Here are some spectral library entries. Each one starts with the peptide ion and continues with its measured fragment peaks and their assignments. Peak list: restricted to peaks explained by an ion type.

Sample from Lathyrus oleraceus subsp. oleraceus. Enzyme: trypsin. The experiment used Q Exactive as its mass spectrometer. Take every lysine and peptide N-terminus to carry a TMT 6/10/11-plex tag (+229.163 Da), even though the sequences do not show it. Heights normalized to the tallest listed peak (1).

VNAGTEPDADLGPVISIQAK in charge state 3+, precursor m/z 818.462
picco 230.170: 1.000 whole tag
picco 254.150: 0.051 internal GPV
picco 284.124: 0.077 internal PDA
picco 301.243: 0.099 a1
picco 329.239: 0.105 b1
picco 376.275: 0.422 y1
picco 399.152: 0.201 internal PDAD
picco 443.282: 0.071 b2
picco 447.313: 0.321 y2
picco 486.325: 0.038 a3
picco 514.320: 0.048 b3
picco 558.347: 0.094 y3-NH3
picco 571.340: 0.073 b4
picco 575.372: 0.248 y3
picco 654.379: 0.041 b5-H2O
picco 672.387: 0.114 b5
picco 688.456: 0.138 y4
picco 773.436: 0.084 a6
picco 775.488: 0.363 y5
picco 801.431: 0.615 b6
picco 888.571: 0.087 y6
picco 1013.513: 0.081 b8
picco 1084.695: 0.046 y8
picco 1199.572: 0.240 b10
picco 1312.664: 0.053 b11
Confidence: near certain

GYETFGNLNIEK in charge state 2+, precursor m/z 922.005
picco 120.081: 0.095 immonium F
picco 230.170: 1.000 whole tag
picco 259.197: 0.059 a1
picco 287.192: 0.241 b1
picco 319.140: 0.029 internal FGN
picco 376.275: 0.417 y1
picco 422.260: 0.296 a2
picco 450.255: 0.210 b2
picco 455.263: 0.030 internal NLNI
picco 487.308: 0.053 y2-H2O
picco 505.319: 0.291 y2
picco 551.303: 0.214 a3
picco 579.297: 0.449 b3
picco 618.403: 0.148 y3
picco 652.351: 0.086 a4
picco 662.335: 0.074 b4-H2O
picco 680.345: 0.288 b4
picco 715.416: 0.032 y4-NH3
picco 732.444: 0.149 y4
picco 799.417: 0.074 a5
picco 809.406: 0.037 b5-H2O
picco 827.411: 0.109 b5
picco 845.531: 0.064 y5
picco 884.436: 0.164 b6
picco 942.548: 0.031 y6-NH3
picco 970.483: 0.108 a7
picco 998.478: 0.404 b7
picco 1016.597: 0.074 y7
picco 1083.570: 0.062 a8
picco 1111.560: 0.111 b8
picco 1225.604: 0.269 b9
picco 1264.712: 0.083 y9
picco 1450.706: 0.043 b11-NH3
Confidence: very likely
Alternatives: GYETFGNINIEK [long shot]

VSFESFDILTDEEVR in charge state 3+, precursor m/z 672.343
picco 112.087: 0.071 immonium R-NH3
picco 120.081: 1.000 immonium F
picco 158.092: 0.096 y1-NH3
picco 175.119: 0.374 y1
picco 199.071: 0.059 internal ES-H2O
picco 201.123: 0.168 internal DI-CO
picco 207.113: 0.176 internal SF-CO
picco 215.139: 0.060 internal LT
picco 217.082: 0.166 internal ES
picco 229.118: 0.049 internal DI
picco 230.170: 0.534 whole tag
picco 235.108: 0.127 internal SF
picco 245.077: 0.066 internal DE
picco 257.161: 0.100 y2-NH3
picco 259.092: 0.077 internal EE
picco 263.102: 0.101 internal FD
picco 274.187: 0.372 y2
picco 277.118: 0.094 internal FE
picco 301.244: 0.154 a1
picco 329.238: 0.245 b1
picco 346.123: 0.066 internal TDE
picco 350.134: 0.100 internal SFD
picco 374.119: 0.063 internal DEE
picco 398.261: 0.063 b2-H2O
picco 403.229: 0.085 y3
picco 416.270: 0.234 b2
picco 532.272: 0.496 y4
picco 535.344: 0.123 a3
picco 563.340: 0.392 b3
picco 647.300: 0.181 y5
picco 664.384: 0.099 a4
picco 692.381: 0.732 b4
picco 748.347: 0.643 y6
picco 761.402: 0.262 b5-H2O
picco 779.414: 0.393 b5
picco 861.431: 0.308 y7
picco 974.513: 0.087 y8
picco 1041.509: 0.954 b7
Confidence: near certain